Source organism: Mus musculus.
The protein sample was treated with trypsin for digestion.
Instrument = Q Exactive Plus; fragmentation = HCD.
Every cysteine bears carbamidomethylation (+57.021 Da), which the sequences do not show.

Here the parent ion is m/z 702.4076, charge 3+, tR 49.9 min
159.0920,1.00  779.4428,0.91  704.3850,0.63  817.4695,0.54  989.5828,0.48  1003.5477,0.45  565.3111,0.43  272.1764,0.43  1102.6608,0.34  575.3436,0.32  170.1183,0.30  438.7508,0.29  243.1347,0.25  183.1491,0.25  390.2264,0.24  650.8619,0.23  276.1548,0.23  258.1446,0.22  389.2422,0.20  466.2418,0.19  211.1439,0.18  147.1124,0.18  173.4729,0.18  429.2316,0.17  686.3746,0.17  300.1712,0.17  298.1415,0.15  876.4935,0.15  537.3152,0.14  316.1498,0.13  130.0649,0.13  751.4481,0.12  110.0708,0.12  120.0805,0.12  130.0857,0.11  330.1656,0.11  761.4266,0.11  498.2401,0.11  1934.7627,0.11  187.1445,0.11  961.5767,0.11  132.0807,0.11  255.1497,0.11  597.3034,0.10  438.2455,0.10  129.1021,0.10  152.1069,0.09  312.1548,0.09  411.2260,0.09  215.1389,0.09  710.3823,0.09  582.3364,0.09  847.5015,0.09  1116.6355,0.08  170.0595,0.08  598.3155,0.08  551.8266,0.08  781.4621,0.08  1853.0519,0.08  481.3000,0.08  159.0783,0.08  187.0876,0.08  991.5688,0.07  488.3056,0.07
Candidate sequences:
1. LNTHVK[hydroxyisobutyryl]PLIWIESVIEK: 0.90
Chemical formula: C99H161N23O27
Monoisotopic mass: 2104.1932 Da
Intensity explained: 77%
From protein: AP-1 complex subunit mu-1 (Ap1m1, P35585)
Protein positions: 269-285
What each peak is:
  110.0708 immonium H
  129.1021 y1-H2O
  130.0857 y1-NH3
  147.1124 y1
  159.0920 immonium W
  183.1491 internal-PL-CO
  211.1439 internal-PL
  215.1389 internal-IE-CO
  243.1347 internal-IE
  258.1446 y2-H2O
  272.1764 internal-IW-CO
  276.1548 y2
  298.1415 internal-ESV-H2O
  300.1712 internal-IW
  312.1548 b3-NH3
  316.1498 internal-ESV
  330.1656 internal-IES
  389.2422 y3
  390.2264 b6++
  438.2455 a4
  438.7508 b7++
  466.2418 b4
  488.3056 y4
  537.3152 a5
  551.8266 b9++
  565.3111 b5
  575.3436 y5
  686.3746 y6-H2O
  704.3850 y6
  751.4481 a6
  761.4266 b6-H2O
  779.4428 b6
  817.4695 y7
  876.4935 b7
  989.5828 b8
  1003.5477 y8
  1102.6608 b9
  1116.6355 y9